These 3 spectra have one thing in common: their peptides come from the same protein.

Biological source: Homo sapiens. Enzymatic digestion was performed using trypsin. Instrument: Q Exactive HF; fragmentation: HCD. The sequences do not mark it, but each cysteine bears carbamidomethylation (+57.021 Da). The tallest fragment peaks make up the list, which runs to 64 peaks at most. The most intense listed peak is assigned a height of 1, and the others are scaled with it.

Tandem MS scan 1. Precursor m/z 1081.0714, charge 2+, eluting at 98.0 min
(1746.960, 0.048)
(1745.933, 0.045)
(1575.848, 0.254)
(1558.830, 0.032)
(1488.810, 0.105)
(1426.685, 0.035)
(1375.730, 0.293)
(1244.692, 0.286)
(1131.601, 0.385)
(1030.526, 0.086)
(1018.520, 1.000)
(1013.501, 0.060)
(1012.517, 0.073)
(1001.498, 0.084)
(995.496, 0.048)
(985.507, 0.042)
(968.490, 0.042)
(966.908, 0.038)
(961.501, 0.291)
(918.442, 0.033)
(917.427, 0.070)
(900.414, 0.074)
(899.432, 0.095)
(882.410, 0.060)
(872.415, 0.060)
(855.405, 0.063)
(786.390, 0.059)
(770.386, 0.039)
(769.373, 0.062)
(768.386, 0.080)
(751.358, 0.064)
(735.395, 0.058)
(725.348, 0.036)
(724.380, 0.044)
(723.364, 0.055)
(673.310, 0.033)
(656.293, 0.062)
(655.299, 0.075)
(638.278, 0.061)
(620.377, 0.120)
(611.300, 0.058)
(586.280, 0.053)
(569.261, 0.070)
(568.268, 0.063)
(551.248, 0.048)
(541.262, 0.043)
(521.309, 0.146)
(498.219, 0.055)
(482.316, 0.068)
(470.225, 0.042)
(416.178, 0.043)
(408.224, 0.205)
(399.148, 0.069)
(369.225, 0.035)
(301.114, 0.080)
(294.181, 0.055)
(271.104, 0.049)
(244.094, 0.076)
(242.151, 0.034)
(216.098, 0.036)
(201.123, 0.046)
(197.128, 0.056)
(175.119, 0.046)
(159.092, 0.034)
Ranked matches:
#1 ATNEGLSLMLIGPEDVINFK (99%)
Peak labels: [(201.123, "LS internal"), (216.098, "TN internal"), (244.094, "NE internal"), (294.181, "y_2"), (301.114, "NEG internal"), (399.148, "b_4-NH3"), (408.224, "y_3"), (416.178, "b_4"), (521.309, "y_4"), (568.268, "b_6-H2O"), (569.261, "b_6-NH3"), (586.280, "b_6"), (620.377, "y_5"), (655.299, "b_7-H2O"), (656.293, "b_7-NH3"), (673.310, "b_7"), (735.395, "y_6"), (768.386, "b_8-H2O"), (769.373, "b_8-NH3"), (786.390, "b_8"), (899.432, "b_9-H2O"), (900.414, "b_9-NH3"), (917.427, "b_9"), (961.501, "y_8"), (1001.498, "y_9-NH3"), (1012.517, "b_10-H2O"), (1013.501, "b_10-NH3"), (1018.520, "y_9"), (1030.526, "b_10"), (1131.601, "y_10"), (1244.692, "y_11"), (1375.730, "y_12"), (1488.810, "y_13"), (1558.830, "y_14-NH3"), (1575.848, "y_14"), (1745.933, "y_16")]

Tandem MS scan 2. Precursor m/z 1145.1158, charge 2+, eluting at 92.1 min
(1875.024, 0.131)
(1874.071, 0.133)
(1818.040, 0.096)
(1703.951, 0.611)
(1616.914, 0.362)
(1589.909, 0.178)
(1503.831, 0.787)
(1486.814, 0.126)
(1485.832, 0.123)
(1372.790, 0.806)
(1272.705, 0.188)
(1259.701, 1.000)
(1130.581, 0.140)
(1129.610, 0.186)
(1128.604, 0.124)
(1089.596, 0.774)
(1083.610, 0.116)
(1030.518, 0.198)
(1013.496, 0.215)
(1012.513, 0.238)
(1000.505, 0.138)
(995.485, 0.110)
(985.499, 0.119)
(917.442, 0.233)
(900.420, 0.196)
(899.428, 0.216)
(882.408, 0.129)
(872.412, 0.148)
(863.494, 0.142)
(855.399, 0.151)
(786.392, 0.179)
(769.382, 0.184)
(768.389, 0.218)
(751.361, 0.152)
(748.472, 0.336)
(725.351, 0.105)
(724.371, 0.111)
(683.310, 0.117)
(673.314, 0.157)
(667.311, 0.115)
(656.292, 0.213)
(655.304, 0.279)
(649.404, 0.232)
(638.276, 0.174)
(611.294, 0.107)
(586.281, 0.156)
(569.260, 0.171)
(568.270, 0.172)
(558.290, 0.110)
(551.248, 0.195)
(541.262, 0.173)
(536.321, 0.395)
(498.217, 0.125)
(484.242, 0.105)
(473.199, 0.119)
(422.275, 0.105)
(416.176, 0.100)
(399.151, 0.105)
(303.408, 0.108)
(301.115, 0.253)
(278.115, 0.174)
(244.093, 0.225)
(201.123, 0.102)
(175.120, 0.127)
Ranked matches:
#1 ATNEGLSLMLIGPEDVINFKK (99%)
Peak labels: [(201.123, "LS internal"), (244.093, "NE internal"), (301.115, "NEG internal"), (399.151, "b_4-NH3"), (416.176, "b_4"), (422.275, "y_3"), (473.199, "b_5"), (536.321, "y_4"), (558.290, "a_6"), (568.270, "b_6-H2O"), (569.260, "b_6-NH3"), (586.281, "b_6"), (649.404, "y_5"), (655.304, "b_7-H2O"), (656.292, "b_7-NH3"), (673.314, "b_7"), (748.472, "y_6"), (768.389, "b_8-H2O"), (769.382, "b_8-NH3"), (786.392, "b_8"), (863.494, "y_7"), (899.428, "b_9-H2O"), (900.420, "b_9-NH3"), (917.442, "b_9"), (1012.513, "b_10-H2O"), (1013.496, "b_10-NH3"), (1030.518, "b_10"), (1089.596, "y_9"), (1128.604, "y_10-H2O"), (1129.610, "y_10-NH3"), (1259.701, "y_11"), (1372.790, "y_12"), (1485.832, "y_13-H2O"), (1486.814, "y_13-NH3"), (1503.831, "y_13"), (1616.914, "y_14"), (1703.951, "y_15"), (1874.071, "y_17")]

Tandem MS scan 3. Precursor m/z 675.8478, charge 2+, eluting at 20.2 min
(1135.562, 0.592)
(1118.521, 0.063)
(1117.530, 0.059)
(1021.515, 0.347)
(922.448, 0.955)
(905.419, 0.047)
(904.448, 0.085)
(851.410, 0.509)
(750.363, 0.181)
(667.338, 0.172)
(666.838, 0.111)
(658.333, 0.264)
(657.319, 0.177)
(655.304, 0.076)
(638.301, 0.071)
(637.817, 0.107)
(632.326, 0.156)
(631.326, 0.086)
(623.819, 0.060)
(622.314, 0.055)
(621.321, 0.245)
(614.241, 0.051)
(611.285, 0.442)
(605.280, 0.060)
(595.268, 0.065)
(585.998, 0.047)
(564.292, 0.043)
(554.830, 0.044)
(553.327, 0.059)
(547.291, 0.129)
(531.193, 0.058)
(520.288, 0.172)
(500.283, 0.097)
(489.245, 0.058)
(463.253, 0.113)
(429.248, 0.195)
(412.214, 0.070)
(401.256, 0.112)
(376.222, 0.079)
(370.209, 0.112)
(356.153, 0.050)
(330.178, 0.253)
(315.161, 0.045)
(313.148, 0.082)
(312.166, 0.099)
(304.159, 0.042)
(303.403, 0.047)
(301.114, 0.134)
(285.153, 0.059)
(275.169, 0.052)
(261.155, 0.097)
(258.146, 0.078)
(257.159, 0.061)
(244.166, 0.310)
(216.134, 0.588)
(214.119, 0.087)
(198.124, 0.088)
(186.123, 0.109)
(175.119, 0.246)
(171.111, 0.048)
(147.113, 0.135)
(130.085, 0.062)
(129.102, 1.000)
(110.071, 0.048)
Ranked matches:
#1 SKNVATEGTSTQK (99%)
Peak labels: [(129.102, "y_1-H2O"), (130.085, "y_1-NH3"), (147.113, "y_1"), (171.111, "VA internal"), (186.123, "NV-CO internal"), (198.124, "b_2-H2O"), (214.119, "NV internal"), (216.134, "b_2"), (257.159, "y_2-H2O"), (258.146, "y_2-NH3"), (275.169, "y_2"), (285.153, "NVA internal"), (312.166, "b_3-H2O"), (313.148, "b_3-NH3"), (330.178, "b_3"), (376.222, "y_3"), (412.214, "b_4-NH3"), (429.248, "b_4"), (463.253, "y_4"), (500.283, "b_5"), (621.321, "y_6"), (623.819, "y_12-NH3++"), (632.326, "y_12++"), (666.838, "p-H2O++"), (667.338, "p-NH3++"), (750.363, "y_7"), (851.410, "y_8"), (905.419, "y_9-NH3"), (922.448, "y_9"), (1021.515, "y_10"), (1118.521, "y_11-NH3"), (1135.562, "y_11")]

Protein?
ATP-dependent RNA helicase DDX24 (DDX24, Q9GZR7).

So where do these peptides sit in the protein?
SKNVATEGTSTQK (104-116), ATNEGLSLMLIGPEDVINFK (681-700), ATNEGLSLMLIGPEDVINFKK (681-701).

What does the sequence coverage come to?
In residues: 34 of 859, or 4%.